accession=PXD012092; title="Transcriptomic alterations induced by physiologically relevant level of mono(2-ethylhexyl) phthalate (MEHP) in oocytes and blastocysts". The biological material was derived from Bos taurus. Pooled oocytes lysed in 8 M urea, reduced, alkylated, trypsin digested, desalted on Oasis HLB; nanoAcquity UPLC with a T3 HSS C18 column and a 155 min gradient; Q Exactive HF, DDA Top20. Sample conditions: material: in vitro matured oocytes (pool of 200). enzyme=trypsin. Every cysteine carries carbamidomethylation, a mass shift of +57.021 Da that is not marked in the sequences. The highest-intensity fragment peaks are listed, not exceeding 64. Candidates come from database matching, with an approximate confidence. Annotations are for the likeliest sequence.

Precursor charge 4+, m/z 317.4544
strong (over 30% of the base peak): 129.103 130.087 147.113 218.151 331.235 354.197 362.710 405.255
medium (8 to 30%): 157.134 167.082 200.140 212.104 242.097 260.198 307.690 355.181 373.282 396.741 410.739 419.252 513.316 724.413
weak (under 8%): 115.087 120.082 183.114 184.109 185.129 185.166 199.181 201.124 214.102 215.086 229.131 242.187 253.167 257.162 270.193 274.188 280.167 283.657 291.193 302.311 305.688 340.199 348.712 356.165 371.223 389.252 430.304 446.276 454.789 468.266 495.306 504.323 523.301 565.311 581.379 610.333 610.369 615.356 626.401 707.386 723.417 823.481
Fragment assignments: 147.113 y1 +K; 218.151 y2 +A; 331.235 y3 +I; 430.304 y4 +V; 270.193 b2 +LR; 513.316 b4 +KD; 257.162 b4++; 610.369 b5 +P; 305.688 b5++; 724.413 b6 +N; 362.710 b6++; 419.252 b7++ +I; 129.103 y1-H2O; 130.087 y1-NH3; 200.140 y2-H2O; 201.124 y2-NH3; 253.167 b2-NH3; 495.306 b4-H2O; 707.386 b6-NH3; 354.197 b6-NH3++; 410.739 b7-NH3++; 157.134 IA-CO internal; 184.109 PN-CO internal; 185.129 IA internal; 212.104 PN internal
Leading candidate: LRKDPNIVIAK, probability 99%
Precursor mass error: +5.1 ppm; Cleavages seen: 8 of 10; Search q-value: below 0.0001; Taxon: Bos taurus; Stretches of unproven order: L1-R2, K3-D4